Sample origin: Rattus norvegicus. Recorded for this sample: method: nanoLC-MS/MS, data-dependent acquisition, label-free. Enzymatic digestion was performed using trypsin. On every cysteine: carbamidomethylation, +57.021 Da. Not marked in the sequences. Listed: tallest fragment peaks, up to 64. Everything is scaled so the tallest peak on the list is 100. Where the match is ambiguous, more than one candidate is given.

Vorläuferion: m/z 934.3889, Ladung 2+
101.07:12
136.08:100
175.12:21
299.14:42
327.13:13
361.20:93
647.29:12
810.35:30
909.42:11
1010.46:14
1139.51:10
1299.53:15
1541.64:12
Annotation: 175.12 (y1); 361.20 (y2); 647.29 (y5); 810.35 (y6); 909.42 (y7); 1010.46 (y8); 1139.51 (y9); 1299.53 (y10); 1541.64 (y13); 327.13 (b2); 299.14 (a2); 101.07 (Q immonium); 136.08 (Y immonium)
Peptide call: YYGGQCETVYNGDWR [99%]
Modified residues: only the fixed ones
Chemical formula: C82H110N22O27S
Calculated mass: 1866.7631 Da
Intensity explained: 100%
Backbone bonds with an ion: 9 of 14
Protein's organism: Rattus norvegicus